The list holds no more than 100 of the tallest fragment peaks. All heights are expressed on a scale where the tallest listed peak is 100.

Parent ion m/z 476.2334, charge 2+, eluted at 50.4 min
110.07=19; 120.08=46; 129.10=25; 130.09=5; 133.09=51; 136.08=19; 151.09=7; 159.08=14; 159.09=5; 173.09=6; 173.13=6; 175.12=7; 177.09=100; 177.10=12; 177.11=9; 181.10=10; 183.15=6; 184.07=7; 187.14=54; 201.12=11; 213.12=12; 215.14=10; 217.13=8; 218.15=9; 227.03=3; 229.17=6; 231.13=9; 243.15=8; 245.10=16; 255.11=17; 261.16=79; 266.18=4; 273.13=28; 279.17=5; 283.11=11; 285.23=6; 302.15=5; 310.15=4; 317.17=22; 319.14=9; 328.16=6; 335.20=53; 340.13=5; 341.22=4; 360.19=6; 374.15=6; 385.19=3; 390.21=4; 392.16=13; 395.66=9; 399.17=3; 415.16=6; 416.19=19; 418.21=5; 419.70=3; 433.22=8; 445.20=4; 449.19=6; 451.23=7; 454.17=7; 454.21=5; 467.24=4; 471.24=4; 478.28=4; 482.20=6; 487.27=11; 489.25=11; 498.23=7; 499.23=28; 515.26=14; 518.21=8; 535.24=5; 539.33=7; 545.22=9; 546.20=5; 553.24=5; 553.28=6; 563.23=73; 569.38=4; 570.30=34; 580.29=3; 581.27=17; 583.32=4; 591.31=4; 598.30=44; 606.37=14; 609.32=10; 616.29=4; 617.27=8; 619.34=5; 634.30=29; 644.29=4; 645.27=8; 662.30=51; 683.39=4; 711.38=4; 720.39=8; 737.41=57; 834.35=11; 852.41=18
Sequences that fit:
- M[Oxidation]PFGNVISA 0.99
Error: -1.0 ppm
Backbone bonds with an ion: 6 of 8
Source protein: CUGBP Elav-like family member 2 (CELF2, O95319)
Location: 444-452
Order taken from the database: M1-P2, S8-A9
Interpreted peaks: 120.08 is imm F, 159.08 is y2-H2O, 177.09 is y2, 181.10 is b2-CH4SO, 245.10 is b2, 302.15 is int. PFG, 319.14 is int. FGN, 328.16 is b3-CH4SO, 374.15 is b3-H2O, 385.19 is b4-CH4SO, 392.16 is b3, 416.19 is int. PFGN, 418.21 is int. FGNV, 449.19 is b4, 499.23 is b5-CH4SO, 515.26 is int. PFGNV, 535.24 is a5, 545.22 is b5-H2O, 546.20 is b5-NH3, 563.23 is b5, 598.30 is b6-CH4SO, 634.30 is a6, 644.29 is b6-H2O, 645.27 is b6-NH3, 662.30 is b6, 711.38 is b7-CH4SO

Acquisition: Derived from Homo sapiens. Digestion enzyme: none used. Data acquired on orbitrap.